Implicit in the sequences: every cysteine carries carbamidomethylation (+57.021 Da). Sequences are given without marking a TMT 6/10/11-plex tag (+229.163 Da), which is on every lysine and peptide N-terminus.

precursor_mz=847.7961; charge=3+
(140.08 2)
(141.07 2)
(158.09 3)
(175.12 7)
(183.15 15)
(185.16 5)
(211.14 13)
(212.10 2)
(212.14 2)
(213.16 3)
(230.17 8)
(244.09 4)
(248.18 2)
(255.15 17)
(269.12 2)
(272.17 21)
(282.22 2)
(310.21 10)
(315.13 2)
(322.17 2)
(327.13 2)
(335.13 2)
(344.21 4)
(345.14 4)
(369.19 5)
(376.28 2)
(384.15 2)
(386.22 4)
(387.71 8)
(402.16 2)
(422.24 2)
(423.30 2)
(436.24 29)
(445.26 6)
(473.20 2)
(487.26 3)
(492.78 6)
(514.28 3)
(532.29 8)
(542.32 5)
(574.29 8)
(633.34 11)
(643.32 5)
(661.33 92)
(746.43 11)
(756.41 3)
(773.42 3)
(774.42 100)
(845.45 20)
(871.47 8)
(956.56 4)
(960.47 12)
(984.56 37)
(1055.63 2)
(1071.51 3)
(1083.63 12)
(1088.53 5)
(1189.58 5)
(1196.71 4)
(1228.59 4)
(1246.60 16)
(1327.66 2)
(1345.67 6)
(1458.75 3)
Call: NTSEIPLVLVGTQDAISSTNPR
Certainty: 0.50
Could also be: NTSEIPLVLVGTQDIASSTNPR 0.35; NTSEIPLVLVGTQDASISTNPR 0.15
Observed mass: 2540.366 Da
Annotation (first sequence):
y1: 175.12
y2: 272.17
y3: 386.22
y4: 487.26
y5: 574.29
y8: 845.45
y9: 960.47
y10: 1088.53
y11: 1189.58
y12: 1246.60
y13: 1345.67
y14: 1458.75
b1: 344.21
b2: 445.26
b3: 532.29
b4: 661.33
b5: 774.42
b6: 871.47
b7: 984.56
b8: 1083.63
b9: 1196.71
y1-NH3: 158.09
y2-NH3: 255.15
y3-NH3: 369.19
y10-NH3: 1071.51
y12-H2O: 1228.59
y13-H2O: 1327.66
b3-H2O: 514.28
b4-H2O: 643.32
b5-H2O: 756.41
a4: 633.34
a5: 746.43
a7: 956.56
a8: 1055.63
internal IP-CO: 183.15
internal LV-CO: 185.16
internal IP: 211.14
internal NP: 212.10
internal LV: 213.16
internal QD: 244.09
internal PLV: 310.21
internal QDA: 315.13
internal TQD-H2O: 327.13
internal TQD: 345.14
internal GTQD: 402.16
internal IPLV: 423.30
cleaved tag: 230.17

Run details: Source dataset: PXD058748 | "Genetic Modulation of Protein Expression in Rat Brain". Derived from Rattus norvegicus. Conditions of this sample: material: whole brain. Protease for the digest: trypsin. How were the spectra acquired? On Orbitrap Fusion, using HCD.